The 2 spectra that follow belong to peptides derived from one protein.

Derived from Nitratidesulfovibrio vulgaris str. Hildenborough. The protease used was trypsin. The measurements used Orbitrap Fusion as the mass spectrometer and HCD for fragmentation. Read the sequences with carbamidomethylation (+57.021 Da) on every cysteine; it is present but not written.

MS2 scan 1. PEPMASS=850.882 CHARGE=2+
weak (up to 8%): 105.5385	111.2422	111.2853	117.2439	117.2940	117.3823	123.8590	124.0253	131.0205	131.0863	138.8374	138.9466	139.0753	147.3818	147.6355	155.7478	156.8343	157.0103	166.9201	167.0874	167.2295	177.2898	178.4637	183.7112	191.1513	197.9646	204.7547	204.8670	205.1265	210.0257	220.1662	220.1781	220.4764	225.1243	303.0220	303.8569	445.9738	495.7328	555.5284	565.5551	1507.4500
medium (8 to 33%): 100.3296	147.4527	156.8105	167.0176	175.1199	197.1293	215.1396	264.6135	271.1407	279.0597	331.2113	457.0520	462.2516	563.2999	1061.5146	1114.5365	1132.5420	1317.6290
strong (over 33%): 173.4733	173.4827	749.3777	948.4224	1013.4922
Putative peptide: ELDNDTYTWTMGVR
Probability correct: 0.99
Interpreted peaks: {"y1": 175.1199, "y3": 331.2113, "y4": 462.2516, "y5": 563.2999, "y6": 749.3777, "y8": 1013.4922, "y9": 1114.5365, "b2-H2O": 225.1243, "a2": 215.1396}
Looks chimeric with: GAAALGQALGCDGLEAAR [z=2] - b4 271.1407, y9 948.4224, y10 1061.5146, y11 1132.5420, y13 1317.6290

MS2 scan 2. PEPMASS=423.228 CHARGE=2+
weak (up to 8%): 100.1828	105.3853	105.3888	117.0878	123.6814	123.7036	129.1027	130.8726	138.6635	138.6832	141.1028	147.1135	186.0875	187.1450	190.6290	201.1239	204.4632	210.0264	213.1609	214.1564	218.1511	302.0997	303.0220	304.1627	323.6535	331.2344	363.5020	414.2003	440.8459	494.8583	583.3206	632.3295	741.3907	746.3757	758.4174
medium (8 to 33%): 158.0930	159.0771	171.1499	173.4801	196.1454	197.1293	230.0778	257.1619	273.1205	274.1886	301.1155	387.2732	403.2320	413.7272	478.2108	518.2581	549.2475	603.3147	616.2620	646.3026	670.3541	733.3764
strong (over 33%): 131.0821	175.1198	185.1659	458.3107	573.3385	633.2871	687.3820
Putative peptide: SANDALVR
Probability correct: 0.99
Interpreted peaks: {"y1": 175.1198, "y2": 274.1886, "y3": 387.2732, "y4": 458.3107, "y5": 573.3385, "y6": 687.3820, "y7": 758.4174, "b2": 159.0771, "b3": 273.1205, "y1-NH3": 158.0930, "y2-NH3": 257.1619, "y6-NH3": 670.3541, "y7-NH3": 741.3907, "a2": 131.0821, "int(LV-CO)": 185.1659, "int(AN)": 186.0875, "int(LV)": 213.1609, "int(ND)": 230.0778, "int(AND)": 301.1155, "int(NDAL)": 414.2003}

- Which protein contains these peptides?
  Outer membrane efflux protein (DVU_3097, Q726L0).

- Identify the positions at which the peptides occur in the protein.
  ELDNDTYTWTMGVR (89-102), SANDALVR (156-163).

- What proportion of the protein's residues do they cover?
  The peptides include 22 of the 439 residues of the protein (5%).